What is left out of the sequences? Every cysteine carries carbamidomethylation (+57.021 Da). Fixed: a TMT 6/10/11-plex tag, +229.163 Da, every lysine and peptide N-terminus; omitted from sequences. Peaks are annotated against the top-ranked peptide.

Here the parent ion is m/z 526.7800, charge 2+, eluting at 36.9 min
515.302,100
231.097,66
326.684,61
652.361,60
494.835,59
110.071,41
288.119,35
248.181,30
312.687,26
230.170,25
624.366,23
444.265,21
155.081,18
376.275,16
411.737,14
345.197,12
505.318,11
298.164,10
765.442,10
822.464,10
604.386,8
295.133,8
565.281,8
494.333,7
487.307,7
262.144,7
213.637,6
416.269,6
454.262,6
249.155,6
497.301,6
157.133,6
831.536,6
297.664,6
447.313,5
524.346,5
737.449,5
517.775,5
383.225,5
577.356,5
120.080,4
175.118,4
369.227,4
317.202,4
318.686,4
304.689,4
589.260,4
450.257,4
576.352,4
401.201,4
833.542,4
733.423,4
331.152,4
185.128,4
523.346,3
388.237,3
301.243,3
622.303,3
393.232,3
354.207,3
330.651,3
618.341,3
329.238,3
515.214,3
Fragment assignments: y(2) = 231.097, y(3) = 288.119, y(4) = 401.201, b(1) = 345.197, b(2) = 444.265, b(3) = 515.302, b(4) = 652.361, b(4)++ = 326.684, b(5) = 765.442, b(5)++ = 383.225, b(6) = 822.464, b(6)++ = 411.737, a(1) = 317.202, a(2) = 416.269, a(3) = 487.307, a(4) = 624.366, a(5) = 737.449, precursor-H2O++ = 517.775, int GP = 155.081, imm H = 110.071, tag ion = 230.170
Candidate peptides:
1. DVAHLGPD - 95%
Chemical formula: C43[13C]4H74N11[15N]O15 | Calculated monoisotopic mass: 1051.5501 Da | Precursor error: -4.4 ppm | Bonds covered: 6 of 7 | Source protein: Dihydropyrimidinase-related protein 2 (Dpysl2, A0AAQ4VMY7) | Protein's organism: Mus musculus | Observed mass: 1051.545 Da | Peptide ends: one end was not made by the enzyme | Order not fixed by the main ion series: P7-D8

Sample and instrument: Species in the dataset: Homo sapiens and Mus musculus. Conditions of this sample: method: TMT isobaric labelling, high pH reversed-phase fractionation, nanoLC-MS/MS DDA; fraction: fraction 7. Protein cleavage by trypsin. Fragmentation type: HCD.